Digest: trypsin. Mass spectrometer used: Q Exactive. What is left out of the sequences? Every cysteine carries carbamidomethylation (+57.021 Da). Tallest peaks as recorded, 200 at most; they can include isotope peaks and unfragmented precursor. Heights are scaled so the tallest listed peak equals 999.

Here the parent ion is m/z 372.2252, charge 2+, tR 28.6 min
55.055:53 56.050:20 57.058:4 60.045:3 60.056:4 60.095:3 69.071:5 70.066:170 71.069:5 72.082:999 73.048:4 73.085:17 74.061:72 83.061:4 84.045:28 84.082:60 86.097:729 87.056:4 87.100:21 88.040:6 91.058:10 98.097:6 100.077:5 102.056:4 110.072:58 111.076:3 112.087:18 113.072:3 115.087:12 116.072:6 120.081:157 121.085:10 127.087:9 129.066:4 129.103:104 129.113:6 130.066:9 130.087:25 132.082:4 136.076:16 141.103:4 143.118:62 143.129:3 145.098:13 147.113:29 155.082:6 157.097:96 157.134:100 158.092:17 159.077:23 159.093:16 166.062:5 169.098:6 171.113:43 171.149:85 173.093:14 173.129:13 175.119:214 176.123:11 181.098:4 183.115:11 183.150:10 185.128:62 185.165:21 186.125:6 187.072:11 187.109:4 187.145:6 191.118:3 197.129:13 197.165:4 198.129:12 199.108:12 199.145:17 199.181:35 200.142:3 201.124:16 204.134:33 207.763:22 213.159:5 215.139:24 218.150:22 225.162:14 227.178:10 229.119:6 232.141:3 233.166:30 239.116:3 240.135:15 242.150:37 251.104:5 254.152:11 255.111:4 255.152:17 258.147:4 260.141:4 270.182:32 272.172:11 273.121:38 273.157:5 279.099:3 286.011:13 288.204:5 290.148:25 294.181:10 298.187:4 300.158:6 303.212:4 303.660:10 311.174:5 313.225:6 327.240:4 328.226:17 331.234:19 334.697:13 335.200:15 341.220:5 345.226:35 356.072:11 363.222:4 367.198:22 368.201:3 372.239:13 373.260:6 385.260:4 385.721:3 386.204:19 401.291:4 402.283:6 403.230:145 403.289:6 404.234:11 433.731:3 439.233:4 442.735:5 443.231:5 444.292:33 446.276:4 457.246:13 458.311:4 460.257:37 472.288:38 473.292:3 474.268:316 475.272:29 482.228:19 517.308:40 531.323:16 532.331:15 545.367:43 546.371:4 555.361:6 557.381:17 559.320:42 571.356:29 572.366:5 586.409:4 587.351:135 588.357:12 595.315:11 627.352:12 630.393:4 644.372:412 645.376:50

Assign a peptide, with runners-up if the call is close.
VGLALDR (98%)

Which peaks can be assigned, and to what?
72.082	immonium V
73.085	immonium V M+1
86.097	immonium L/I
87.100	immonium L/I M+1
88.040	immonium D
112.087	immonium R-NH3
129.103	a2
129.113	immonium R
143.118	int. GL-CO
157.097	b2
157.134	int. LA-CO
158.092	y1-NH3
171.113	int. GL
175.119	y1
176.123	y1 M+1
185.128	int. LA
201.124	int. LD-CO
229.119	int. LD
242.150	int. GLA
270.182	b3
273.121	y2-NH3
290.148	y2
294.181	y5 2+
300.158	int. ALD
313.225	a4
341.220	b4
363.222	p-H2O 2+
386.204	y3-NH3
403.230	y3
404.234	y3 M+1
457.246	y4-NH3
474.268	y4
475.272	y4 M+1
587.351	y5
588.357	y5 M+1
627.352	y6-NH3
644.372	y6
645.376	y6 M+1

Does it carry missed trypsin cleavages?
No missed cleavages.

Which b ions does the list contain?
b2, b3 and b4.

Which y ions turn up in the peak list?
y1, y2, y3, y4, y5 and y6.